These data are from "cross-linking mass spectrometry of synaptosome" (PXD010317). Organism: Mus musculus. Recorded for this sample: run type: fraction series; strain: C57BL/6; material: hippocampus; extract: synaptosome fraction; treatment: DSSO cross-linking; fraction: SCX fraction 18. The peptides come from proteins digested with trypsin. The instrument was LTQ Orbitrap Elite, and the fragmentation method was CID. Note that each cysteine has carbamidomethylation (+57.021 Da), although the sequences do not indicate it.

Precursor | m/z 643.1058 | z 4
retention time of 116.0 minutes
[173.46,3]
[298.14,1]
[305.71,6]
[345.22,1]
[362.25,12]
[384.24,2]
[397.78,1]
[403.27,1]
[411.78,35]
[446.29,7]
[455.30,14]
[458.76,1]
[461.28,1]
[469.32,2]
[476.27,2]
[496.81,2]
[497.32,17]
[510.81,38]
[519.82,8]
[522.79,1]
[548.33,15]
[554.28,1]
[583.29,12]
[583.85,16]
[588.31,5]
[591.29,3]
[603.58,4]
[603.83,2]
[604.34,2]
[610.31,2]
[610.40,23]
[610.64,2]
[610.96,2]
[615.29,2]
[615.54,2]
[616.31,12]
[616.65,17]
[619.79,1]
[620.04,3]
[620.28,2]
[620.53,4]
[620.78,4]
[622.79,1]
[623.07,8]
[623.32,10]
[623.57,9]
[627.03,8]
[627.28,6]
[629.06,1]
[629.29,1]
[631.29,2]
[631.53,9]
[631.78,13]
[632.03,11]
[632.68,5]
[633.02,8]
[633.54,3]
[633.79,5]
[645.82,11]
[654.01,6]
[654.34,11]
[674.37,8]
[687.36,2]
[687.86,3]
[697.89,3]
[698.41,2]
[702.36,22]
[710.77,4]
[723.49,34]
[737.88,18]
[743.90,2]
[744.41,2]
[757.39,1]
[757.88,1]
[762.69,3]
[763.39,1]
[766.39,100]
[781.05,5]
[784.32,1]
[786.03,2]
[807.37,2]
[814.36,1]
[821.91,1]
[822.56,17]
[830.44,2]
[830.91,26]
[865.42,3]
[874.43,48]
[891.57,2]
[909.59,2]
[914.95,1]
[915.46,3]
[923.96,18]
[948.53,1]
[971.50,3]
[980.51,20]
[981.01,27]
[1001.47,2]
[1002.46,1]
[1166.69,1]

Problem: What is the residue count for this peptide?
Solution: 23 amino acid residues.

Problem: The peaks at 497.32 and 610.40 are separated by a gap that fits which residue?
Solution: A gap of 113.08 fits leucine or isoleucine (L/I), residue mass 113.08.

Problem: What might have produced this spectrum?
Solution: {"RLNIIIVSEGAIDMQNKPITSEK": "near certain"}

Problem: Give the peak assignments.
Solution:
674.37 → y6+
458.76 → y8++
522.79 → y9++
588.31 → y10++
645.82 → y11++
702.36 → y12++
737.88 → y13++
766.39 → y14++
830.91 → y15++
554.28 → y15+++
874.43 → y16++
583.29 → y16+++
923.96 → y17++
616.31 → y17+++
980.51 → y18++
654.01 → y18+++
384.24 → b3+
497.32 → b4+
610.40 → b5+
305.71 → b5++
723.49 → b6+
362.25 → b6++
822.56 → b7+
411.78 → b7++
909.59 → b8+
455.30 → b8++
519.82 → b9++
548.33 → b10++
1166.69 → b11+
583.85 → b11++
948.53 → b17++
632.68 → b17+++
757.39 → y14-H2O++
757.88 → y14-NH3++
821.91 → y15-H2O++
865.42 → y16-H2O++
914.95 → y17-H2O++
915.46 → y17-NH3++
971.50 → y18-H2O++
403.27 → b7-NH3++
891.57 → b8-H2O+
446.29 → b8-H2O++
510.81 → b9-H2O++
469.32 → a4+
616.65 → y17+++ isotope
633.02 → b17+++ isotope
654.34 → y18+++ isotope
981.01 → y18++ isotope

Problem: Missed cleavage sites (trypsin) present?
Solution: 1, C-terminal to R1.